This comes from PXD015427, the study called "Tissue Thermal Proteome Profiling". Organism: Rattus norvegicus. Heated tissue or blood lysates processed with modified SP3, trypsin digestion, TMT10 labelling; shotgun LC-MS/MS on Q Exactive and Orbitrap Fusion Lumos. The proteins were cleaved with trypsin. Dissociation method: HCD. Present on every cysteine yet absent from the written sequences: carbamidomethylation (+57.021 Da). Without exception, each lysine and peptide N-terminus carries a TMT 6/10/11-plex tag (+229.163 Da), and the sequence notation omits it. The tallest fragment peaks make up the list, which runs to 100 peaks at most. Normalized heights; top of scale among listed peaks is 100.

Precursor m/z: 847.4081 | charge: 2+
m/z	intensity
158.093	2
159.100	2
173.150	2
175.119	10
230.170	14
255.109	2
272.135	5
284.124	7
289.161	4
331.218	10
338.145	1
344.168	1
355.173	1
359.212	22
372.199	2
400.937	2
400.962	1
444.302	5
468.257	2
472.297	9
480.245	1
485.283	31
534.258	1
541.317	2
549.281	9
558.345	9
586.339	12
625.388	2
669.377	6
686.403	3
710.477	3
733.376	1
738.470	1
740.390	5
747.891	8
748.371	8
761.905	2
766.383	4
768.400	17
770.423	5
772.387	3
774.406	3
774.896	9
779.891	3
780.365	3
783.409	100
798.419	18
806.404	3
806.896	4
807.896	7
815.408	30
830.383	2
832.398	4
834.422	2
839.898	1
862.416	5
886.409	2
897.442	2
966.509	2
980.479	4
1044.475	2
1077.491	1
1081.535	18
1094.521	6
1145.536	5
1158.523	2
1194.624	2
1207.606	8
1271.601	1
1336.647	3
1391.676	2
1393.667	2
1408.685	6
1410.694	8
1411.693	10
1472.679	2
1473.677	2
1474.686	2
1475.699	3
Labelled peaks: y1-NH3 (158.09), y1 (175.12), cleaved tag (230.17), y2-NH3 (272.14), int(PAD) (284.12), y2 (289.16), a1 (331.22), b1 (359.21), y3-CH4SO (372.20), a2 (444.30), b2 (472.30), y4-CH4SO (485.28), y4 (549.28), a3 (558.35), b3 (586.34), b4-CH4SO (669.38), b4 (733.38), y7-CH4SO (768.40), b5-CH4SO (798.42), precursor-CH4SO^2 (815.41), y7 (832.40), a5 (834.42), b5 (862.42), y8-CH4SO (897.44), b7-CH4SO (966.51), y9-CH4SO (1044.48), b8-CH4SO (1081.54), b8 (1145.54), y10-CH4SO (1158.52), b9-CH4SO (1194.62), y11-CH4SO (1271.60)
Putative IDs:
  ELNM[+15.9949]EPADLM[+15.9949]NR, very strong
Molecular formula: C66[13C]4H117N18[15N]O25S2; Calculated monoisotopic mass: 1692.8014 Da; Bonds covered: 8 of 11; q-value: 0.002; From protein: cGMP-specific 3',5'-cyclic phosphodiesterase (Pde5a, O54735); Species: Rattus norvegicus; Neutral mass: 1692.802 Da